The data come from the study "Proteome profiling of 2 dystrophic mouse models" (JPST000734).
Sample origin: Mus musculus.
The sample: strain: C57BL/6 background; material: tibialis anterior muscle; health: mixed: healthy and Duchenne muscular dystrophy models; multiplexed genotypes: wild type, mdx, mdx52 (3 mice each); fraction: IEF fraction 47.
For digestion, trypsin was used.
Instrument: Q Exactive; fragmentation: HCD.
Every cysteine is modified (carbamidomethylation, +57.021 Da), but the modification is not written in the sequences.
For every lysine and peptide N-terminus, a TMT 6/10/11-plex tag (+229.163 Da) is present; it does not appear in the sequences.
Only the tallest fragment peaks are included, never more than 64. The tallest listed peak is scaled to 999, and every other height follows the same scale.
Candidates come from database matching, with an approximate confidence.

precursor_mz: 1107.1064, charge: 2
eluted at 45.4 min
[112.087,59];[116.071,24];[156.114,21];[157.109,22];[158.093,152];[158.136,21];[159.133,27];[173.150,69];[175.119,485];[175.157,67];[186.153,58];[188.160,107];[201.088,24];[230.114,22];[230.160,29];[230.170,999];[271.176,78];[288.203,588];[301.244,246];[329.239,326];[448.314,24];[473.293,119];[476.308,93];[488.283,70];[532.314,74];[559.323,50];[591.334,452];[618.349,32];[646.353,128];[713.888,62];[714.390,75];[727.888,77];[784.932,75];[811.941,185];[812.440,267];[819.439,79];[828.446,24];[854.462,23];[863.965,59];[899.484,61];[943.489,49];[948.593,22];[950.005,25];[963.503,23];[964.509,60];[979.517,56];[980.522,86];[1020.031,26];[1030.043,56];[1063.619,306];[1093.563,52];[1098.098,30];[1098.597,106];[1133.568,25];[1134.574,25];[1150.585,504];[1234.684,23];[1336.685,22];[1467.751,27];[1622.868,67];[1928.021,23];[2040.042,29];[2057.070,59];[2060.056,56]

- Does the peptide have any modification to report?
  None to report.

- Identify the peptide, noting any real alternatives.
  {"VFDKDGNGYISAAELR": "high"}

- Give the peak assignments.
  175.119 [y1], 288.203 [y2], 488.283 [y4], 559.323 [y5], 646.353 [y6], 979.517 [y9], 1093.563 [y10], 1150.585 [y11], 1622.868 [y13], 811.941 [y13²⁺], 329.239 [b1], 476.308 [b2], 591.334 [b3], 948.593 [b4], 1063.619 [b5], 1234.684 [b7], 727.888 [b9²⁺], 963.503 [b14²⁺], 157.109 [y1-H2O], 158.093 [y1-NH3], 271.176 [y2-NH3], 1133.568 [y11-NH3], 819.439 [b11-NH3²⁺], 854.462 [b12-H2O²⁺], 301.244 [a1], 448.314 [a2], 1098.098 [precursor-H2O²⁺], 1098.597 [precursor-NH3²⁺], 201.088 [internal-AE], 230.114 [internal-SAA], 473.293 [internal-DK], 112.087 [immonium R-NH3], 230.170 [intact tag], 812.440 [y13²⁺ M+1], 1134.574 [y11-NH3 M+1]

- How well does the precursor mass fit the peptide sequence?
  Against the calculated m/z of 1107.1020, the error is +4.0 ppm.

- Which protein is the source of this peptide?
  Calmodulin-1 (Calm1, P0DP26), residues 92 to 107; it is shared, with other genes numbering 1.

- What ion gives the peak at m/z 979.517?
  m/z 979.517 represents y9, namely the last 9 residues (GYISAAELR), charge 1+.